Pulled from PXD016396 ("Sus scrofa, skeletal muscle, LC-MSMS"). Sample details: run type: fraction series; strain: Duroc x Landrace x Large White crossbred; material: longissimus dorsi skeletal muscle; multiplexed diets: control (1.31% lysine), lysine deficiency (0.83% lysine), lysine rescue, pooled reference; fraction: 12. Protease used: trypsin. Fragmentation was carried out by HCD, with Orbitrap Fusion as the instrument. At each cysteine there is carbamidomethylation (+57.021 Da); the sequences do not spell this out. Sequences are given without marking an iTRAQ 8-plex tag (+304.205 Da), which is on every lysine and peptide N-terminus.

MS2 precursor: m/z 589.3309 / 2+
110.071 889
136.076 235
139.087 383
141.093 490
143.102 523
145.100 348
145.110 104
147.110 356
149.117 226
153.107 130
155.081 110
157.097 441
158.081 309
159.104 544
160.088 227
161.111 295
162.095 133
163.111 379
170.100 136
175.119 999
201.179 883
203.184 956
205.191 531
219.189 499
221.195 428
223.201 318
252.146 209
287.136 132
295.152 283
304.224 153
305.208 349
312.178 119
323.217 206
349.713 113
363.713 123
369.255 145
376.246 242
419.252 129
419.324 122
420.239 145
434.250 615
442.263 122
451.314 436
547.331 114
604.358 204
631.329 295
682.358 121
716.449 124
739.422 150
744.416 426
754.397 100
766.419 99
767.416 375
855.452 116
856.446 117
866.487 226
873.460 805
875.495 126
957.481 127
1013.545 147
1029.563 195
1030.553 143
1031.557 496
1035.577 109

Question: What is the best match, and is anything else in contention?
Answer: EIGYVHR
Estimated confidence: 0.98
Lower-ranked matches: none close

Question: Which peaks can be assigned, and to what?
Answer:
y(1): 175.12
y(2): 312.18
y(5): 631.33
y(6): 744.42
b(1): 434.25
b(2): 547.33
b(3): 604.36
b(4): 767.42
b(5): 866.49
y(2)-NH3: 295.15
a(4): 739.42
immonium H: 110.07
immonium Y: 136.08

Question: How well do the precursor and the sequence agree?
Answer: The calculated m/z equals 589.3352; accordingly, the error equals -7.3 ppm.

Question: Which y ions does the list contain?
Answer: y1, y2, y5 and y6.